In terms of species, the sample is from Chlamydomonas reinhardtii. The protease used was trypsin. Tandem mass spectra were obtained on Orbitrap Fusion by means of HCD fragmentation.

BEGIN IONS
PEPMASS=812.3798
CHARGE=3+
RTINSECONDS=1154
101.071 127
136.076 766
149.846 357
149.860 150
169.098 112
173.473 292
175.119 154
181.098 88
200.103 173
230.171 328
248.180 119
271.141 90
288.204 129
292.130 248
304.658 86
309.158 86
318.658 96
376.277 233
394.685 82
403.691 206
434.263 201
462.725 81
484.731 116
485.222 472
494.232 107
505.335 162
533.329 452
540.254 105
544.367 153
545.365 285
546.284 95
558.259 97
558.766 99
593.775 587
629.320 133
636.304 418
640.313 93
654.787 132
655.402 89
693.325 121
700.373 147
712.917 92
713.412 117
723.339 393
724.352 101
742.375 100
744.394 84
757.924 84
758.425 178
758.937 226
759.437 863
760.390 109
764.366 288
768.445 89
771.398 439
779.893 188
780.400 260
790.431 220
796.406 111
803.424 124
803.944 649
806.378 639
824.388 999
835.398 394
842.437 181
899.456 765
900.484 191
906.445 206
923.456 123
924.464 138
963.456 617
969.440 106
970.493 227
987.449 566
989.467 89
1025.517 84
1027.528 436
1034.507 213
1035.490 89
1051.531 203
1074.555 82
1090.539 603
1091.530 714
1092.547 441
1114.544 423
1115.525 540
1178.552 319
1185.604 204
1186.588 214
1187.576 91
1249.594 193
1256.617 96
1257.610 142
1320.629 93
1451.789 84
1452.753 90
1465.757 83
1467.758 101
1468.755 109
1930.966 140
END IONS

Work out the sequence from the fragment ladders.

For the precursor at m/z 812.3798 in charge state 3+, the neutral mass is 2434.118 Da.

From the C-terminus, the y series, with water plus one proton (19.018) as its origin:
y1 175.119: +156.101 = R
y2 288.204: +113.085 = L/I
y4 546.284: +258.080 = possibly E + E
y5 693.325: +147.041 = M(+15.99)
y6 764.366: +71.041 = A
y7 835.398: +71.032 = A
y8 906.445: +71.047 = A
y9 963.456: +57.011 = G
y10 1034.507: +71.051 = A
y11 1091.530: +57.023 = G
y12 1178.552: +87.022 = S
y13 1249.594: +71.042 = A
y14 1320.629: +71.035 = A
From the last y ion to the intact peptide (MH+): 1114.50 = a gap, not read here

In the b series, reading runs from the N-terminus and begins at a proton (1.007):
b ion 636.304: +635.297 = a gap, not read here
b ion 723.339: +87.035 = S
b ion 824.388: +101.049 = T
b ion 987.449: +163.061 = Y
b ion 1115.525: +128.076 = Q

These steps get as far as (635.297 Da)STYQAASGAGAAAM(ox)(258.080 Da)LR, leaving the gaps open. Any L could be I.

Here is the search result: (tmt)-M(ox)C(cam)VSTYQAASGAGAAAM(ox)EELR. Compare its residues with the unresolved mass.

(tmt)-M(ox)C(cam)V accounts for the 635.297 gap (calc. 635.297).
EE accounts for the 258.080 gap (calc. 258.085).
The whole peptide comes to 2434.113 Da, against 2434.118 measured.

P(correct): 99%
Peak annotations: 101.07: Imm-Q, 136.08: Imm-Y, 175.12: y1, 200.10: int. AGA, 230.17: cleaved tag, 271.14: int. QAA, 288.20: y2, 546.28: y4, 636.30: b3, 693.33: y5, 723.34: b4, 760.39: b5-CH4SO, 764.37: y6, 771.40: y7-CH4SO, 806.38: y16^2+, 824.39: b5, 835.40: y7, 842.44: y8-CH4SO, 899.46: y9-CH4SO, 906.45: y8, 923.46: b6-CH4SO, 924.46: b6-CH4SO M+1, 963.46: y9, 969.44: b6-H2O, 987.45: b6, 1027.53: y11-CH4SO, 1034.51: y10, 1091.53: y11, 1115.53: b7, 1178.55: y12, 1249.59: y13, 1320.63: y14